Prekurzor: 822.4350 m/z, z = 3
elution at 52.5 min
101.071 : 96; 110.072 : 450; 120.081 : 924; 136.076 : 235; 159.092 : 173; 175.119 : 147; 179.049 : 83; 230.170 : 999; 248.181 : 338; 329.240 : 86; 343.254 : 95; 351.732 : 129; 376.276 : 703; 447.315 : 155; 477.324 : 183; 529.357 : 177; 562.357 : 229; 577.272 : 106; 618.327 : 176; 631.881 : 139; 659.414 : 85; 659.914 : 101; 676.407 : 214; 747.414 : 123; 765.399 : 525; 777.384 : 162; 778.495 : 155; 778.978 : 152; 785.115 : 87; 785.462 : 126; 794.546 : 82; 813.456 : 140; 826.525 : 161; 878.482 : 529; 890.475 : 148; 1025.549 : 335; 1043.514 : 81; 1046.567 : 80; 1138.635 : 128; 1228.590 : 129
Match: [+229.1629]-AESTFLFLVGQDDHNWK[+229.1629] (prob. 0.99)
Chemical formula: C108[13C]8H171N25[15N]2O32; Mass error: +1.6 ppm; Intensity explained: 61%; Bond coverage: 10 of 16; Observed mass: 2464.283 Da
Fragment assignments:
- 230.170: intact tag
- 120.081: imm F
- 376.276: y1
- 878.482: b6
- 765.399: b5
- 110.072: imm H
- 1025.549: b7
- 562.357: y2
- 618.327: b4
- 159.092: imm W
- 813.456: y4
- 1228.590: y8
- 1138.635: b8
- 101.071: imm Q
- 1043.514: y6

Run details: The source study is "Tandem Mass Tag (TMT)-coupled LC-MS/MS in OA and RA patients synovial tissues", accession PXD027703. The sample under study is from Homo sapiens. Conditions of this sample: run type: fraction series; material: synovial tissue; mixed groups: rheumatoid arthritis pools and osteoarthritis pools; extract: high pH reversed-phase peptide fraction. The sample was digested using trypsin. Data were collected with HCD fragmentation on Q Exactive.